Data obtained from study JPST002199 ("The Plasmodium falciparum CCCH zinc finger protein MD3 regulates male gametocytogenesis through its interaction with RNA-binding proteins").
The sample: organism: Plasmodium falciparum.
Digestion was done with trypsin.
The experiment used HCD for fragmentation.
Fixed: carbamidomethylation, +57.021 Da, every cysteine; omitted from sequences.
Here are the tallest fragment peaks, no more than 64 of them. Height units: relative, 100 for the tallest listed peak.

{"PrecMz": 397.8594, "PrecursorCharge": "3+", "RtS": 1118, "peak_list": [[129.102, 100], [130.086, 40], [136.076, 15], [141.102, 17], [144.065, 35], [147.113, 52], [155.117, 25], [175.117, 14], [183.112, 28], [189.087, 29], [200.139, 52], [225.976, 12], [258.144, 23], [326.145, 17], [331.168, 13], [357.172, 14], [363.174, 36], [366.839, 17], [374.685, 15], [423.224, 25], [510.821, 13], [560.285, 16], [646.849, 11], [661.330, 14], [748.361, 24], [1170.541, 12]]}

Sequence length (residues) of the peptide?
It has 10 residues.

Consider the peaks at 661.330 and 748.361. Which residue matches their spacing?
A difference of 87.031 is observed; it matches serine (S), residue mass 87.032.

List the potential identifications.
NLDTSTHFEK
Match probability: 99%
Next best: none in contention

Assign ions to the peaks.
{"147.113": "y(1)", "423.224": "y(3)", "560.285": "y(4)", "661.330": "y(5)", "331.168": "y(5)²⁺", "748.361": "y(6)", "374.685": "y(6)²⁺", "129.102": "y(1)-H2O", "130.086": "y(1)-NH3", "258.144": "y(2)-H2O", "200.139": "a(2)", "189.087": "TS internal", "326.145": "STH internal"}